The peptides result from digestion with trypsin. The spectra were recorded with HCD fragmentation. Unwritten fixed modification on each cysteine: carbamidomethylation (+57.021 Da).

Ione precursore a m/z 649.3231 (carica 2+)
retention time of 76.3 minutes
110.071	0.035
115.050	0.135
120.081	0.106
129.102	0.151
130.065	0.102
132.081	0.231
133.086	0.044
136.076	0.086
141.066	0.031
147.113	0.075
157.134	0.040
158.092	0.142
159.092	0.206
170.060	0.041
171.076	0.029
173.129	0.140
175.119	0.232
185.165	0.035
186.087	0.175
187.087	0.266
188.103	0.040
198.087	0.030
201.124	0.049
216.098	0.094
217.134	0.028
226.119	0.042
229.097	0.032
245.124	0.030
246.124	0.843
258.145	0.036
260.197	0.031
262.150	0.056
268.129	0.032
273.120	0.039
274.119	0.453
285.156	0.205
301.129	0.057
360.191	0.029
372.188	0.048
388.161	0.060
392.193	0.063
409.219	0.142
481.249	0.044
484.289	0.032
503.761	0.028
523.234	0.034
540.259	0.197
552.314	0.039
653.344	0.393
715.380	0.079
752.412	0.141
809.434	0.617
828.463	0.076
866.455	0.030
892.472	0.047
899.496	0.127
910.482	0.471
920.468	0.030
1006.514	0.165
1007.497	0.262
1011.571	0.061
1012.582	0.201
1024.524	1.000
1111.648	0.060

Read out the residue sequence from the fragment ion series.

Precursor at m/z 649.3231 and 2+, hence neutral mass 1296.632 Da.

y series | from C-terminus | start H2O + H+ (19.018):
y1 175.119: +156.101 = R
y2 262.150: +87.031 = S
y3 409.219: +147.069 = F
y4 540.259: +131.040 = M
y5 653.344: +113.085 = L/I
y6 752.412: +99.068 = V
y7 809.434: +57.022 = G
y8 910.482: +101.048 = T
y9 1024.524: +114.042 = N
End of the y ladder to MH+: 273.11 = a gap, perhaps C(+57.02) + L/I, or S + W

b ions read from the N-terminal end; the starting point is a proton (1.007):
b2 274.119: +273.112 = a gap, perhaps C(+57.02) + L/I, or S + W
b3 388.161: +114.042 = N

These steps get as far as <273.112>NTGVLMFSR, leaving the gaps open. I and L are not distinguished.

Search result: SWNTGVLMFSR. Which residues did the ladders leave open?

Gap 273.112 -> SW (273.111)
Its calculated mass is 1296.628 Da, and the precursor gives 1296.632.

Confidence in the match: 99%
Peak assignments: [(120.08, "immonium F"), (158.09, "y1-NH3"), (159.09, "immonium W"), (175.12, "y1"), (188.10, "int NT-CO"), (198.09, "int NT-H2O"), (216.10, "int NT"), (245.12, "y2-NH3"), (246.12, "a2"), (258.15, "int TGV"), (262.15, "y2"), (273.12, "int NTG"), (274.12, "b2"), (301.13, "int WN"), (372.19, "int NTGV"), (388.16, "b3"), (392.19, "y3-NH3"), (409.22, "y3"), (503.76, "y9-H2O++"), (523.23, "y4-NH3"), (540.26, "y4"), (653.34, "y5"), (752.41, "y6"), (809.43, "y7"), (892.47, "y8-H2O"), (910.48, "y8"), (1006.51, "y9-H2O"), (1007.50, "y9-NH3"), (1024.52, "y9")]